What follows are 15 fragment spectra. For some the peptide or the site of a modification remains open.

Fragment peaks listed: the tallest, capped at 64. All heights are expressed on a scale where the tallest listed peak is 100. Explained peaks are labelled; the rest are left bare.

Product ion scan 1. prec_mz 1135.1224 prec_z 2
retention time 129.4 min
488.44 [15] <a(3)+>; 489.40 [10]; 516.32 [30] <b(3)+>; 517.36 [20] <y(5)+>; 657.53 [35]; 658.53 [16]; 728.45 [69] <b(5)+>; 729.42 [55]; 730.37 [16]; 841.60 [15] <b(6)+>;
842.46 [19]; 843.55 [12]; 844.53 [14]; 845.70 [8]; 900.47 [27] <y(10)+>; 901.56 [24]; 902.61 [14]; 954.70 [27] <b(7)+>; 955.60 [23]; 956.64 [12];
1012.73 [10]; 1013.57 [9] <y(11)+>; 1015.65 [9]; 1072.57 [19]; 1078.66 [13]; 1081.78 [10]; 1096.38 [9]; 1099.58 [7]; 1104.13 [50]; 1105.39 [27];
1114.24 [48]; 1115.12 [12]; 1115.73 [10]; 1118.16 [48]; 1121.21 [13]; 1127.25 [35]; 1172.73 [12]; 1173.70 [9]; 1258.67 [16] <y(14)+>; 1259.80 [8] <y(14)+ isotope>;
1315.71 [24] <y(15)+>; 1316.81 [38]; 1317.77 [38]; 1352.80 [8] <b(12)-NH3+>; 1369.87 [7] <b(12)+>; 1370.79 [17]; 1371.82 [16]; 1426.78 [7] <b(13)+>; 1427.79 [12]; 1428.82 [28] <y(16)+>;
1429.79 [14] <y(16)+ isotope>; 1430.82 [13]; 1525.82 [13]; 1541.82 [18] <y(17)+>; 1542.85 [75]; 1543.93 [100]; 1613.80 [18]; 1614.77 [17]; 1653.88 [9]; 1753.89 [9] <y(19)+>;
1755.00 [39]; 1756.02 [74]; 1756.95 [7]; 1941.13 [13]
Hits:
- (tmt)-TGQPDLLGSGTLGPGATATLGR 0.90
Theoretical neutral mass: 2268.2277 Da
Precursor neutral mass: 2268.230 Da
Order not fixed by the main ion series: T1-Q3, P4-D5, S9-T11, P14-T17, A18-R22

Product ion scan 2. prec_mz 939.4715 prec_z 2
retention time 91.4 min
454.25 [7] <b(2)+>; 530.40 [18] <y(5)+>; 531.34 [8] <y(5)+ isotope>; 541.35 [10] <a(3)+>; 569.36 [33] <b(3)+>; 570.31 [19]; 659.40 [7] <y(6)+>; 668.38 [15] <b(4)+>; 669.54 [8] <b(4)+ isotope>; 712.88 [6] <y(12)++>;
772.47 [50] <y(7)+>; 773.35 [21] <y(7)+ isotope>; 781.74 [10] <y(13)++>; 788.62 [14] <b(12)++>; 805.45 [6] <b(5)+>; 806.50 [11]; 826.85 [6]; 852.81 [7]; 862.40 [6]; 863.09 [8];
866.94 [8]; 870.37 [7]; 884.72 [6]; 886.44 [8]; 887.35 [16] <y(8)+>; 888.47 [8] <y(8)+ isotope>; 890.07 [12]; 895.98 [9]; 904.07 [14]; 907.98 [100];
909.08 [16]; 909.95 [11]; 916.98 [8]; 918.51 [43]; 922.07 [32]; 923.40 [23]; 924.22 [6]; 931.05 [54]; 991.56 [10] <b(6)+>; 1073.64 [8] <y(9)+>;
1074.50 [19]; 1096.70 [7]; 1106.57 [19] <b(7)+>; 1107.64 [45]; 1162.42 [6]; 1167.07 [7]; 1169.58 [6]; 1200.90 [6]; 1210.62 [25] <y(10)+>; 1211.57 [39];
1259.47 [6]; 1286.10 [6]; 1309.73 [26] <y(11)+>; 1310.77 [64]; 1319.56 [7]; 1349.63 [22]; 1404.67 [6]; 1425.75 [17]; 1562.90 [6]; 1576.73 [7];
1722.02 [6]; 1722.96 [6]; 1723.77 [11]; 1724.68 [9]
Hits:
- (tmt)-SHDVHWDIEGAVQR 0.90
Theoretical neutral mass: 1876.9383 Da
Precursor neutral mass: 1876.928 Da
Order not fixed by the main ion series: G10-V12, Q13-R14

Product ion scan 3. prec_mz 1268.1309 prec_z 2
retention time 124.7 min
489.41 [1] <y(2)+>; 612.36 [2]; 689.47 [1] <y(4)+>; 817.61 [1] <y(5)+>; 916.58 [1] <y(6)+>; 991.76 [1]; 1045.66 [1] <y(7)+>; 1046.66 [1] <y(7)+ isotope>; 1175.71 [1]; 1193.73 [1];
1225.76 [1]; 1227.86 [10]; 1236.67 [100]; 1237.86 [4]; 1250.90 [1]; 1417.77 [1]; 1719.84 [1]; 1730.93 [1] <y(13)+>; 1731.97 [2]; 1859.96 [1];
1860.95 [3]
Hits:
- (tmt)-M(ox)SPDEGQEELEEVQAELK(tmt) 0.90
Theoretical neutral mass: 2534.2464 Da
Precursor neutral mass: 2534.247 Da
Order not fixed by the main ion series: M1-E5, G6-E11, A15-E16, L17-K18

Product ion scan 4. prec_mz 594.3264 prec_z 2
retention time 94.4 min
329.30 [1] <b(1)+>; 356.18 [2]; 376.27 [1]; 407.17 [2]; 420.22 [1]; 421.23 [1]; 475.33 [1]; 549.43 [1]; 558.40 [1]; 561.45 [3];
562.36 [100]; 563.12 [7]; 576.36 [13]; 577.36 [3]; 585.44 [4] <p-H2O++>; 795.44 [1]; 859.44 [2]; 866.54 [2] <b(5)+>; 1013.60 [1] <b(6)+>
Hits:
- (tmt)-VFYNIM(ox)R 0.90
Theoretical neutral mass: 1186.6372 Da
Precursor neutral mass: 1186.638 Da
Order not fixed by the main ion series: F2-I5

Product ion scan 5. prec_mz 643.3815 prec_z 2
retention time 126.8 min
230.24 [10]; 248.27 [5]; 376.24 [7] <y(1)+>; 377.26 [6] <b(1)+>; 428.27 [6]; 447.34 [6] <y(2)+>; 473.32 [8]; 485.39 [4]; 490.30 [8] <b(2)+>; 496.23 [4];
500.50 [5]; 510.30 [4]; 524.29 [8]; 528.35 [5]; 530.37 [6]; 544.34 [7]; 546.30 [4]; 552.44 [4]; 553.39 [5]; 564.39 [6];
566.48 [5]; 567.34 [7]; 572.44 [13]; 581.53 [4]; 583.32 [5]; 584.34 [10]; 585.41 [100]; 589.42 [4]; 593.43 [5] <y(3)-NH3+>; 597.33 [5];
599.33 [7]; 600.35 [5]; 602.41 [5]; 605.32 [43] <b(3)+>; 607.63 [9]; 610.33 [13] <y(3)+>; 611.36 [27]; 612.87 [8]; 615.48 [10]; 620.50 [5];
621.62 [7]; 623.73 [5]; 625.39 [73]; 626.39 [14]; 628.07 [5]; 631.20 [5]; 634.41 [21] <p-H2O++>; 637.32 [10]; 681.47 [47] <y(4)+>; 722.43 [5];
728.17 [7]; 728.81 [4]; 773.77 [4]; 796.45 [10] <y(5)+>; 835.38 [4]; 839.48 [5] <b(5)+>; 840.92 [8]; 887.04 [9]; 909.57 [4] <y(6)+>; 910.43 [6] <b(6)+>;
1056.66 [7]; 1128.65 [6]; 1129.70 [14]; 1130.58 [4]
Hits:
- (tmt)-FLDAYAK(tmt) 0.99
Theoretical neutral mass: 1284.7484 Da
Precursor neutral mass: 1284.748 Da
Order not fixed by the main ion series: none

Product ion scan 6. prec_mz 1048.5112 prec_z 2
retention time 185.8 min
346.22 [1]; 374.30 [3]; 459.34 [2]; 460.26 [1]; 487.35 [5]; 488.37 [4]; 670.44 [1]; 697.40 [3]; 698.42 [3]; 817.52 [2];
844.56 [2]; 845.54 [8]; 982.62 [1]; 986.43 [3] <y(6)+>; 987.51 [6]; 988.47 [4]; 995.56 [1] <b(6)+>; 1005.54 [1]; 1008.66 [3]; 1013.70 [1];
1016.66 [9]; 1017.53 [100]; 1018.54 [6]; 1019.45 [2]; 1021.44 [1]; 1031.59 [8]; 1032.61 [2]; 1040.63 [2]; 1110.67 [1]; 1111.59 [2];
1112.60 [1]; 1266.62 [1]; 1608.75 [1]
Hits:
- (tmt)-M(ox)LQTLYDYFWWER 0.60
- something else 0.40
Precursor neutral mass: 2095.008 Da

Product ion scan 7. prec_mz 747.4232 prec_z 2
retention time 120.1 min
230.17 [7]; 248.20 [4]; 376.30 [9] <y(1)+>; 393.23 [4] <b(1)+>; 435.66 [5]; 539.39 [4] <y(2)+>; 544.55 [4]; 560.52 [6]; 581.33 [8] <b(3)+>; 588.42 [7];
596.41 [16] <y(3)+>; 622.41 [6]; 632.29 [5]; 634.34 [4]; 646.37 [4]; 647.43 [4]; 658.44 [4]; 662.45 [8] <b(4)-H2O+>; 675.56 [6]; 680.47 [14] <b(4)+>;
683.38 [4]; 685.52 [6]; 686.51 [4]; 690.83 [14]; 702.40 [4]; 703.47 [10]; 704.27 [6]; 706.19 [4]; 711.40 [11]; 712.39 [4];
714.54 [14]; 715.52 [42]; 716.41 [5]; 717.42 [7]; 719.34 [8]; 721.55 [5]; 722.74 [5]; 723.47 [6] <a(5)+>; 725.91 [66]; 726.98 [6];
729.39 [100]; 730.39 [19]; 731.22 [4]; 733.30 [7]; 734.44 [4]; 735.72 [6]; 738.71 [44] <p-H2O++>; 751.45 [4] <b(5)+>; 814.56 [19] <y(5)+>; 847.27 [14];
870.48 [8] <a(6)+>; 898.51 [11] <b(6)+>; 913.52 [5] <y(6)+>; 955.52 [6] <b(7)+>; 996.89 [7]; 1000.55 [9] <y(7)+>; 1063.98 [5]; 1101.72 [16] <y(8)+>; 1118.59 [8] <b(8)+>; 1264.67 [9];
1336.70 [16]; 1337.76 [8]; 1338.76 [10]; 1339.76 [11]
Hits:
- (tmt)-YTSVAFGYK(tmt) 0.99
Theoretical neutral mass: 1492.8332 Da
Precursor neutral mass: 1492.832 Da
Order not fixed by the main ion series: none

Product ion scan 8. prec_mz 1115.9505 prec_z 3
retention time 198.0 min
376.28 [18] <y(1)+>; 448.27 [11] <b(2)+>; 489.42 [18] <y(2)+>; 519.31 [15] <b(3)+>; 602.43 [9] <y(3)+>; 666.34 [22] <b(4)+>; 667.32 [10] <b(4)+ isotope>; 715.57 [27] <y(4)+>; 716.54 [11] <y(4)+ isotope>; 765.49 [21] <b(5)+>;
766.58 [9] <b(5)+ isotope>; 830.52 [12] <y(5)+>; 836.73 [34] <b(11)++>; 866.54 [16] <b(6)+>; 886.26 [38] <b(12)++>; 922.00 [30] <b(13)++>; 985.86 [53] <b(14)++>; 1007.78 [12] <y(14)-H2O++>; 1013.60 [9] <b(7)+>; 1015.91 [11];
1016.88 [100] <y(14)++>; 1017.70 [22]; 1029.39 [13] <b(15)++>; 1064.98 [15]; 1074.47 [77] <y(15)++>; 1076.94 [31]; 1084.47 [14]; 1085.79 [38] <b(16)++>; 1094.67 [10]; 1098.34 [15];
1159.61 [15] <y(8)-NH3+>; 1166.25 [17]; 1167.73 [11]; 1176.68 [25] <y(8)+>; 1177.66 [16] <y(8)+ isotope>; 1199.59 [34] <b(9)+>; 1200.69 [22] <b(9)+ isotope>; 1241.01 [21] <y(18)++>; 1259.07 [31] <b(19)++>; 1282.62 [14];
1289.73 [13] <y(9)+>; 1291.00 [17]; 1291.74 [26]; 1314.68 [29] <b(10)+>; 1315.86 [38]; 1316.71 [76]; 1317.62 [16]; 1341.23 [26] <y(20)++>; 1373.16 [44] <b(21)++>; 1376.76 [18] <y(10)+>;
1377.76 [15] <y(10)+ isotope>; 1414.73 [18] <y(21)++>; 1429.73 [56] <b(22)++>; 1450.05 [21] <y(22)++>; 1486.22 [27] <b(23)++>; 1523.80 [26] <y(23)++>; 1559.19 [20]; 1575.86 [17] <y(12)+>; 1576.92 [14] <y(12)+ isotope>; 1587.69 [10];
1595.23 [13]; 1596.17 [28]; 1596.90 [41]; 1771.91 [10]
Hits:
- (tmt)-AFAFVTFADDK(tmt)VAQSLC(cam)GEDLIIK(tmt) 0.99
Theoretical neutral mass: 3344.8299 Da
Precursor neutral mass: 3344.830 Da
Order not fixed by the main ion series: A8-D9, C17-E19

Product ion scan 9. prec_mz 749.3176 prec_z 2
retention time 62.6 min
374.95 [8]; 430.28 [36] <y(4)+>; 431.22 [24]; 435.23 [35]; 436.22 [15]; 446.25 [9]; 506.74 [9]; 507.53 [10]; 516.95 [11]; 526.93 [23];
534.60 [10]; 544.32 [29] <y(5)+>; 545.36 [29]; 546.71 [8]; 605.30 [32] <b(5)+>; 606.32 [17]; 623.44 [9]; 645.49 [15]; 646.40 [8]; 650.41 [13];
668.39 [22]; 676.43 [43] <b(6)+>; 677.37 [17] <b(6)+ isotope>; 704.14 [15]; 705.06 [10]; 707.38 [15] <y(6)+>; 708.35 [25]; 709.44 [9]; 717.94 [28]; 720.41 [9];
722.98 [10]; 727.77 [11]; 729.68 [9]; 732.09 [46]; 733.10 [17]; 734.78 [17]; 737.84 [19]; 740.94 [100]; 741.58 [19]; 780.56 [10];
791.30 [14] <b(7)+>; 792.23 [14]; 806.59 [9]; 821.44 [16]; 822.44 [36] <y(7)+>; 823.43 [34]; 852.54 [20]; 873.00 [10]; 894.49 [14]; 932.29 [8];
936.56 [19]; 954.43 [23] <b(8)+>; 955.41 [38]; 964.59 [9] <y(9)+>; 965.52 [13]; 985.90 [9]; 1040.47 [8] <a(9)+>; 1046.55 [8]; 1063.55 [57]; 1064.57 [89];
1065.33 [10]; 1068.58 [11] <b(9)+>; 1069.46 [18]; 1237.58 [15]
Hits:
- (ac)-M(ox)ESQAADYNPASR 0.99
Theoretical neutral mass: 1496.6202 Da
Precursor neutral mass: 1496.621 Da
Order not fixed by the main ion series: M1-Q4, P10-R13

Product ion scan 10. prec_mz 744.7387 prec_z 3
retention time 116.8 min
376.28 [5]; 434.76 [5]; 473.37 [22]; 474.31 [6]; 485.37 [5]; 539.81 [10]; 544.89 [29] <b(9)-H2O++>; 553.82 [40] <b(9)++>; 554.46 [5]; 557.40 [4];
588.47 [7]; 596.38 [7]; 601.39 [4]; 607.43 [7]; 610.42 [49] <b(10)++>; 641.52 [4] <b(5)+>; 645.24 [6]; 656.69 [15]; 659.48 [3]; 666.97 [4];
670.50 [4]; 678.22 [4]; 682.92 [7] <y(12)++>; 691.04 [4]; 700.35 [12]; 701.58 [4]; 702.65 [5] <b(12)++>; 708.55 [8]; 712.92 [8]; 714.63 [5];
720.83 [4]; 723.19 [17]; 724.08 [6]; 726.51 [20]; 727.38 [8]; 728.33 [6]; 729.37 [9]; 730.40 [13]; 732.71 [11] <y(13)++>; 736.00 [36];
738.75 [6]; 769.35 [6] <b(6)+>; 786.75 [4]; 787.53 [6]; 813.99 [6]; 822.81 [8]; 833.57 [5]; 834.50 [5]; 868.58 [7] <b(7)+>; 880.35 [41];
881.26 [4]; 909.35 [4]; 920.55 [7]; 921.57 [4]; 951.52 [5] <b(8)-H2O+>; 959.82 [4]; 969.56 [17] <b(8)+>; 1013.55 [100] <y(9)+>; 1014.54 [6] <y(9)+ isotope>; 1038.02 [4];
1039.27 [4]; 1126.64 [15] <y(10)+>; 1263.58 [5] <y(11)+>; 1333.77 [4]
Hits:
- (tmt)-GASPVQVTHLPSGYGLTYR 0.90
Theoretical neutral mass: 2231.1902 Da
Precursor neutral mass: 2231.194 Da
Order not fixed by the main ion series: G1-V5, P11-S12, G13-R19

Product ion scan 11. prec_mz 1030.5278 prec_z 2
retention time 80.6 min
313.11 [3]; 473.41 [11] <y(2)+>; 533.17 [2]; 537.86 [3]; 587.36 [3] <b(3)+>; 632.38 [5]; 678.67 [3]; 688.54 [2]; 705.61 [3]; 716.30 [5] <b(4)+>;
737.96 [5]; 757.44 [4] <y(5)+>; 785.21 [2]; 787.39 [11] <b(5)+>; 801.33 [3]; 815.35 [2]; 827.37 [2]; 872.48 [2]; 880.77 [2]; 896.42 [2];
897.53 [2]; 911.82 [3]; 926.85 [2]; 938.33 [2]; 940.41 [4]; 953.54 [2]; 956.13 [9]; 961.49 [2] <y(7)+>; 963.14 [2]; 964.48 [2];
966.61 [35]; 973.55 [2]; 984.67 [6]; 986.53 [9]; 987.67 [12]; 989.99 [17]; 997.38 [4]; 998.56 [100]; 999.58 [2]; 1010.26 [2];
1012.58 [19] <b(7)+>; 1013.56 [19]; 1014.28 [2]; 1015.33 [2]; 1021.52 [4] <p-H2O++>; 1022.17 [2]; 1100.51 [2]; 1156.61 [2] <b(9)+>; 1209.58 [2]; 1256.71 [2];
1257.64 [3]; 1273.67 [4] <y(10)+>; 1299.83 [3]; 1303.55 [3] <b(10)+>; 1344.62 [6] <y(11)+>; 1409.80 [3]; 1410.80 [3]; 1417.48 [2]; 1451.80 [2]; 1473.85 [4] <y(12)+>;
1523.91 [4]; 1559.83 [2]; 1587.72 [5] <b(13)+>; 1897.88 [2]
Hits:
- (tmt)-NQDEAPQSGM(ox)NGLPK(tmt) 0.99
Theoretical neutral mass: 2059.0410 Da
Precursor neutral mass: 2059.041 Da
Order not fixed by the main ion series: N1-D3, P6-Q7, N11-L13, P14-K15

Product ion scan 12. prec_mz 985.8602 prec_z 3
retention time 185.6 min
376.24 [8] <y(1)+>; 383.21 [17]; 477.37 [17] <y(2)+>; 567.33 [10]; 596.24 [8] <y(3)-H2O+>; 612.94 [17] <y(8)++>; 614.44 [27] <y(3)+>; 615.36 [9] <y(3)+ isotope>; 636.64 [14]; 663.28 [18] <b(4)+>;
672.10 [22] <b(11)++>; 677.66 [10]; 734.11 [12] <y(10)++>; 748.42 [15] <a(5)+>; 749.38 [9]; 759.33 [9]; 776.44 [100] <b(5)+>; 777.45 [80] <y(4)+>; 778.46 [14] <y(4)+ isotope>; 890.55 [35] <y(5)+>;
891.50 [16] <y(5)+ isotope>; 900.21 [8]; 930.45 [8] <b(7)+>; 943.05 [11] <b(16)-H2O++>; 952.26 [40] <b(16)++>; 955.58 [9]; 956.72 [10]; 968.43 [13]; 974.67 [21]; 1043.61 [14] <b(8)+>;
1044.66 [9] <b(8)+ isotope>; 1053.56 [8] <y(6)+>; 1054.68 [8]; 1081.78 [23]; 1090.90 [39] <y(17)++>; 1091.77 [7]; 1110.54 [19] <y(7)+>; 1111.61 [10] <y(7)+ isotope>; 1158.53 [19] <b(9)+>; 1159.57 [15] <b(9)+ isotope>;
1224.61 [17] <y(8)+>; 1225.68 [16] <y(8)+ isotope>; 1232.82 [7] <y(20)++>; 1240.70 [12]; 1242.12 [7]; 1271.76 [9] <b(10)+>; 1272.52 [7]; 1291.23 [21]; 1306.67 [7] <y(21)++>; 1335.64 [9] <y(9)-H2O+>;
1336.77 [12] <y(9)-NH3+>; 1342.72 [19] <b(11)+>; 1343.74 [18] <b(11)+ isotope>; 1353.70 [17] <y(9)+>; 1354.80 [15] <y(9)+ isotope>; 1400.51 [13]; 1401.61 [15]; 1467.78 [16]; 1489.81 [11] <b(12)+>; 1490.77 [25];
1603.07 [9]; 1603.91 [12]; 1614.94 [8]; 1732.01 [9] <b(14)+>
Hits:
- (tmt)-DFGNIPGIDLAFIENGYIYHTK(tmt) 0.99
Theoretical neutral mass: 2954.5584 Da
Precursor neutral mass: 2954.559 Da
Order not fixed by the main ion series: G3-N4, P6-G7

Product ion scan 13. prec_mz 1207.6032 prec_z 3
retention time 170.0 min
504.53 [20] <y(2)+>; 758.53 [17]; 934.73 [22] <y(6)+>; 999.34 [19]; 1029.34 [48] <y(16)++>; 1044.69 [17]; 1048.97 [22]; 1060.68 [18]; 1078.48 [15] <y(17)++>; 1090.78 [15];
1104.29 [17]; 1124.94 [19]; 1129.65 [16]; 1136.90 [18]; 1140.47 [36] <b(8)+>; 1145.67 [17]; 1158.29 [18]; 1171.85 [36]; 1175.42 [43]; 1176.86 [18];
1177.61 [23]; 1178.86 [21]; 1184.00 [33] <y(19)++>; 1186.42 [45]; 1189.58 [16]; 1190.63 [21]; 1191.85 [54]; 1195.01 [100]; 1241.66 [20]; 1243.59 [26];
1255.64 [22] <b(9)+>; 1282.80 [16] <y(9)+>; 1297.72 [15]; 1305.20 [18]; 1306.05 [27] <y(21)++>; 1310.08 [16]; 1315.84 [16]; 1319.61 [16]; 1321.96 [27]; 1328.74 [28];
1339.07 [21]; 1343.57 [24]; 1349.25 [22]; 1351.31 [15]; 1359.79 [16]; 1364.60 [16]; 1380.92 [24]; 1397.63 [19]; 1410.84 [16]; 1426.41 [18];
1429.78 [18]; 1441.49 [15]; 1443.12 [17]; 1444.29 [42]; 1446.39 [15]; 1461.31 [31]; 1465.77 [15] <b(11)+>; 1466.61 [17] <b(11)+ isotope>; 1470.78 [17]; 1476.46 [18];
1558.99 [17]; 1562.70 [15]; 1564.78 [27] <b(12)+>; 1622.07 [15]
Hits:
- (tmt)-LFSASEFEDPIVGEDIEC(cam)ANSM(ox)GLFLQK(tmt) 0.90
Theoretical neutral mass: 3619.7832 Da
Precursor neutral mass: 3619.788 Da
Order not fixed by the main ion series: L1-F7, P10-I11, G13-A19, N20-M22, G23-L26, Q27-K28

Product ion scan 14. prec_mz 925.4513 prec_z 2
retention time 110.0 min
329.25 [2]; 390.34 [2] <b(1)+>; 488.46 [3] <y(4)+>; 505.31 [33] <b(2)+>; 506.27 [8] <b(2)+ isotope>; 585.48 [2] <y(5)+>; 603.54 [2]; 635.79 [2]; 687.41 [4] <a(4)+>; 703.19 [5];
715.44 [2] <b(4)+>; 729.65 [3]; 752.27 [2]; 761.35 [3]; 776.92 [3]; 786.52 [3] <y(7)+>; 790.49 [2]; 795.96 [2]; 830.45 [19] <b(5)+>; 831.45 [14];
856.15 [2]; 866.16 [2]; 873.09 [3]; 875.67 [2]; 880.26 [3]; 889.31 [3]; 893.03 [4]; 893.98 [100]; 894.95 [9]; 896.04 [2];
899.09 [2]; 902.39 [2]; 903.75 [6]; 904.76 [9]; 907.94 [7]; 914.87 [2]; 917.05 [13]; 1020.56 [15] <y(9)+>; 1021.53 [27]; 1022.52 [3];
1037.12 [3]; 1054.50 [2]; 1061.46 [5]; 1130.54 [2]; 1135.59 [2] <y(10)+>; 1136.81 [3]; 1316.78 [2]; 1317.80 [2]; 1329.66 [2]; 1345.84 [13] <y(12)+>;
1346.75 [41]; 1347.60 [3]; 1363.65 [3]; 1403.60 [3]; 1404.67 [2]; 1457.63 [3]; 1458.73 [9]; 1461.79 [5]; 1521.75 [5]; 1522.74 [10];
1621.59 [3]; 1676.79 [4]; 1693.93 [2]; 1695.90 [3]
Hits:
- (tmt)-C(cam)DPIDFSNSPEALR 0.99
Theoretical neutral mass: 1848.8879 Da
Precursor neutral mass: 1848.888 Da
Order not fixed by the main ion series: P3-I4, F6-S7, N8-S9, E11-R14

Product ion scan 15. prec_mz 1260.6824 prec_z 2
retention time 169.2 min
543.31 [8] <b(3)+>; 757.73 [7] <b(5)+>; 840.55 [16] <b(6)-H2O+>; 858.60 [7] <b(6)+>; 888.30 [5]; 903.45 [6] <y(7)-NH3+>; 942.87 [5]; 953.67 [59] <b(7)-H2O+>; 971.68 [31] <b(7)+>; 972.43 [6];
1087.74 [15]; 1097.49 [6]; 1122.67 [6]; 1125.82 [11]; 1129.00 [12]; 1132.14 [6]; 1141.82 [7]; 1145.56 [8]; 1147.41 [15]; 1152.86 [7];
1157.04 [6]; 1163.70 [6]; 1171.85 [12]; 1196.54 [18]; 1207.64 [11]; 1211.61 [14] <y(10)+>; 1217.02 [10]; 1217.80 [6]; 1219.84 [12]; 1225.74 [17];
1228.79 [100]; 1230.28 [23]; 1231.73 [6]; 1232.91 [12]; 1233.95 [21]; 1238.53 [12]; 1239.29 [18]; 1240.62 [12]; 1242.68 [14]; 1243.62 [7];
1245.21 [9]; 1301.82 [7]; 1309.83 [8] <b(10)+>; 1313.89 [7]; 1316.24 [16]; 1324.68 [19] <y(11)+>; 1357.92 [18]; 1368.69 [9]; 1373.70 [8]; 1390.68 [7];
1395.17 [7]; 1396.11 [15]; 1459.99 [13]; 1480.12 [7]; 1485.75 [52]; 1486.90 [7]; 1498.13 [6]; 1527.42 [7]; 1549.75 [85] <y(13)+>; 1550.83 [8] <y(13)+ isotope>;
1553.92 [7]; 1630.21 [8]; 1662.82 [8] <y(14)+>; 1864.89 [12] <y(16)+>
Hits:
- (tmt)-SLLLTTIPQIGSM(ox)EWSETLR 0.90
Theoretical neutral mass: 2519.3508 Da
Precursor neutral mass: 2519.350 Da
Order not fixed by the main ion series: S1-L3, P8-Q9, G11-R20

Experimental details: Sample: Mus musculus. The sample: strain: NIH3T3; material: cell lysate; extract: biotinylated 20(S)-hydroxycholesterol probe pulldown; method: TMT6plex labelling, real-time search. enzyme=trypsin. Fragmentation method: CID. Low-resolution MS/MS; allow 0.5 m/z on fragment masses.